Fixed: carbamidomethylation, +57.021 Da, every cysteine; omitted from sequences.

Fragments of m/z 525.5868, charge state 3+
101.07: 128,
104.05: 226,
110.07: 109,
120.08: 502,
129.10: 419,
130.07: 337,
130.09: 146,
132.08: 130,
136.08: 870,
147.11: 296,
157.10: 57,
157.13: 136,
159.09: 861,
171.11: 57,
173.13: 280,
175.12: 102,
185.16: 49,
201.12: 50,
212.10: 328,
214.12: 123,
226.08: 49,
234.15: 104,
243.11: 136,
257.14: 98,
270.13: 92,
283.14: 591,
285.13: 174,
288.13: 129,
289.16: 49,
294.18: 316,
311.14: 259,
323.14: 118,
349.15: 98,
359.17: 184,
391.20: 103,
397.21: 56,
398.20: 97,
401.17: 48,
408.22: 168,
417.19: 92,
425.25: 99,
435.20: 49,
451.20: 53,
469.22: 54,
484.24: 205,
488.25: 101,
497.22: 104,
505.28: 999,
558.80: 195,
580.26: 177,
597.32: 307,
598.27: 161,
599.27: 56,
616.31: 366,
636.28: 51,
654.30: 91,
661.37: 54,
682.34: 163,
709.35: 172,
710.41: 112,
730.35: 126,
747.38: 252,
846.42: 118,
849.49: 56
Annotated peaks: immonium Q (101.07) | immonium M (104.05) | immonium F (120.08) | y1-H2O+ (129.10) | y1-NH3+ (130.09) | immonium Y (136.08) | y1+ (147.11) | immonium W (159.09) | int PN (212.10) | int VN (214.12) | int NQ (243.11) | int WT-H2O (270.13) | a2+ (283.14) | int WT (288.13) | y2+ (294.18) | b2+ (311.14) | int PNF (359.17) | y3-NH3+ (391.20) | y3+ (408.22) | int FWT-H2O (417.19) | int FWT (435.20) | a3+ (469.22) | y4-NH3+ (488.25) | b3+ (497.22) | y4+ (505.28) | b4-H2O+ (580.26) | b4+ (598.27) | y5-NH3+ (616.31) | y6-NH3+ (730.35) | y6+ (747.38)
Peptide candidates:
1) YFWTMVNQPNFK (confidence 99%)
Modified residues: none; Formula: C76H103N17O18S; Monoisotopic mass: 1573.7388 Da; Mass error: -0.1 ppm; Intensity explained: 68%; Bonds covered: 8 of 11; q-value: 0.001; Precursor neutral mass: 1573.739 Da

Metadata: Enzyme: trypsin. Data acquired on Q Exactive.